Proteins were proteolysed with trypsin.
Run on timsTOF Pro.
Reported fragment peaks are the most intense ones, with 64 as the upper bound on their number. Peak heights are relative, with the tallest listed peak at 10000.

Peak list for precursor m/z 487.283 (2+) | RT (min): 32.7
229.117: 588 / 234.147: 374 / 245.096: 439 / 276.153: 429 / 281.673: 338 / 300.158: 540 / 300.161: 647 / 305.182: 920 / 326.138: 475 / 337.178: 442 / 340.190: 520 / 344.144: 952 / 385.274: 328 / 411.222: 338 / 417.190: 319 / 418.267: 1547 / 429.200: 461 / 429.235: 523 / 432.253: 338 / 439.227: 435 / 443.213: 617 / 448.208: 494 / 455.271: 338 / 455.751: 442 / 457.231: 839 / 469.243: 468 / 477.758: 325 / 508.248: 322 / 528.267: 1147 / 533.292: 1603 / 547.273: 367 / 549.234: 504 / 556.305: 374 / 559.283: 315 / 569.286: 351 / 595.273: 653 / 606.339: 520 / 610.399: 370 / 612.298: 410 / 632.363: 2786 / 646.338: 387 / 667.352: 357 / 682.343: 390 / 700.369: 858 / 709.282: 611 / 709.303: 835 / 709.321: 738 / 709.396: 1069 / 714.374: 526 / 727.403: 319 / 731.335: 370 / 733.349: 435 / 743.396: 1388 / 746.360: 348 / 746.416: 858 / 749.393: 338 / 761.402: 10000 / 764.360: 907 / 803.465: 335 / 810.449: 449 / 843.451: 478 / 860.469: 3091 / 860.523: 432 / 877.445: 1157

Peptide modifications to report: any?
None.

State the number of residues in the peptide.
Its length is 9 residues.

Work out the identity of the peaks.
| m/z | ion |
|---|---|
| 761.402 | y7 |
| 860.469 | y8 |
| 632.363 | y6 |
| 533.292 | y5 |
| 418.267 | y4 |
| 743.396 | y7-H2O |
| 344.144 | int(EVD) |
| 305.182 | y3 |
| 457.231 | int(EVDI) |
| 443.213 | int(VEVD) |
| 229.117 | int(VE) |
| 300.158 | int(DIA) |
| 843.451 | y8-NH3 |
| 234.147 | y2 |
| 556.305 | b5 |

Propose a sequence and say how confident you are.
IVEVDIASK
Reliability: very high, 99%

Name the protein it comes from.
Tricorn protease homolog (DWW04_03340, A0A412ZIV9), residues 422 to 430 (other genes whose proteins hold it: 6).